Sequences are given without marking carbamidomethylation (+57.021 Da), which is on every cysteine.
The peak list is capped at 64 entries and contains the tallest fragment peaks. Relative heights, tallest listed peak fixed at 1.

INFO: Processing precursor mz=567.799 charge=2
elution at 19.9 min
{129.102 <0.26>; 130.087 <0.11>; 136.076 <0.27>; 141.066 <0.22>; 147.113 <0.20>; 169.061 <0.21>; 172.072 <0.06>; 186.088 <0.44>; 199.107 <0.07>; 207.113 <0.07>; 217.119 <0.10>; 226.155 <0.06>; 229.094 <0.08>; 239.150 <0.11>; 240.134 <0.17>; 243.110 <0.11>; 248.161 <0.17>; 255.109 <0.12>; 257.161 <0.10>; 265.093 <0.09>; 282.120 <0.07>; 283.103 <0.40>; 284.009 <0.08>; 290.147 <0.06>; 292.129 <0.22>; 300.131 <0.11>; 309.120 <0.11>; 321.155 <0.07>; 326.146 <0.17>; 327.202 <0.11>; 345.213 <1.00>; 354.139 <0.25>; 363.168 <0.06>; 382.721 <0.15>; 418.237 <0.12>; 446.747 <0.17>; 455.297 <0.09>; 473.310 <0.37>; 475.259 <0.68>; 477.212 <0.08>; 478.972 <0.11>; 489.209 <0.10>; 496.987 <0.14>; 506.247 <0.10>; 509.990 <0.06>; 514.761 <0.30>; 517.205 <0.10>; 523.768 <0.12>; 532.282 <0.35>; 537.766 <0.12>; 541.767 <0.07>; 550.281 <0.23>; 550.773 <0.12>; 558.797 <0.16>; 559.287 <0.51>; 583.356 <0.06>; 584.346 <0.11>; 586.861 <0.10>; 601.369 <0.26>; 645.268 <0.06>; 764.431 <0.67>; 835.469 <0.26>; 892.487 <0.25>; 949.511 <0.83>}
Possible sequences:
#1 ANGGAYQKPTK - very high, 99%
PTMs: none; Formula: C49H79N15O16; Explained intensity: 77%; Source protein: Syndecan-1 (SDC1, P18827); Protein's organism: Homo sapiens; Order not fixed by the main ion series: none
Matched peaks: y1 147.113, y2 248.161, y3 345.213, y4 473.310, y5 601.369, y6 764.431, y6++ 382.721, y7 835.469, y7++ 418.237, y8 892.487, y8++ 446.747, y9 949.511, y9++ 475.259, y10++ 532.282, b2 186.088, b3 243.110, b4 300.131, y1-H2O 129.102, y1-NH3 130.087, y3-H2O 327.202, y4-H2O 455.297, y5-H2O 583.356, y5-NH3 584.346, y10-NH3++ 523.768, b2-NH3 169.061, b4-H2O 282.120, b4-NH3 283.103, b5-NH3 354.139, b6-NH3 517.205, b7-NH3 645.268, parent-H2O++ 558.797, parent-NH3++ 559.287, internal NG 172.072, internal PT 199.107, internal KP 226.155, internal NGG 229.094, internal QK 257.161, internal YQ 292.129, internal AYQ 363.168, immonium Y 136.076

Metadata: Derived from Homo sapiens. MS/MS fragmentation: HCD.